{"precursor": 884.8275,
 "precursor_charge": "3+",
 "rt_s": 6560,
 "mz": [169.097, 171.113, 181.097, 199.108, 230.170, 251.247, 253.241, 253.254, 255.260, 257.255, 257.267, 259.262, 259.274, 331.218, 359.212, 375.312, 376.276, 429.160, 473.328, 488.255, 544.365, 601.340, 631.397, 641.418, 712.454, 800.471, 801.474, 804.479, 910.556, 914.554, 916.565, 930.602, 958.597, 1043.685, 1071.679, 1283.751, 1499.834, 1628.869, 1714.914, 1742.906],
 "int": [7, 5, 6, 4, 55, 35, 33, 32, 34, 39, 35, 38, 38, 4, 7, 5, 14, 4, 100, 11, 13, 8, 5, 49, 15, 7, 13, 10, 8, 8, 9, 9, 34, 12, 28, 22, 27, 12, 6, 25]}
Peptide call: [TMT6plex]-EELK[TMT6plex]IPDTDENPTAPAPK[TMT6plex]
Est. probability: 0.99
Modifications: a TMT 6/10/11-plex tag on the N-terminus, a TMT 6/10/11-plex tag on K4 and a TMT 6/10/11-plex tag on K18
Formula: C109[13C]12H197N24[15N]3O38
Calculated monoisotopic mass: 2651.4626 Da
Share of listed intensity explained: 59%
Backbone bonds with an ion: 14 of 17
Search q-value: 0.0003
From protein: V-type proton ATPase subunit a (MGAL_10B027985, A0A8B6DAR5)
Position in protein: 76-93
Explained peaks:
376.276 y1 +K[TMT6plex]
473.328 y2 +P
544.365 y3 +A
641.418 y4 +P
712.454 y5 +A
910.556 y7 +PT
359.212 b1 +[TMT6plex]-E
488.255 b2 +E
601.340 b3 +L
958.597 b4 +K[TMT6plex]
1071.679 b5 +I
1283.751 b7 +PD
1499.834 b9 +TD
1628.869 b10 +E
1742.906 b11 +N
331.218 a1
930.602 a4
1043.685 a5
1714.914 a11
169.097 internal-AP
171.113 internal-PT-CO
181.097 internal-PT-H2O
199.108 internal-PT
429.160 internal-PDTD
230.170 whole tag

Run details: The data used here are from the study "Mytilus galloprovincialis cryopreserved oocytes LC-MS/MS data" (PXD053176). Species of origin: Mytilus galloprovincialis. Protein extraction, acetone precipitation, TCEP reduction, iodoacetamide alkylation, trypsin digestion, TMT10plex labelling, multiplexing and pre-fractionation into 8 fractions; LC-ESI-MS/MS on an LTQ Orbitrap Elite. The sample: material: oocytes; multiplexed conditions: seawater control, DMSO 1.5 M, ethylene glycol 1.5 M, each cryoprotectant with flash freezing or monitored slow freezing; fraction: 3. The digesting enzyme was trypsin. MS instrument: LTQ Orbitrap Elite.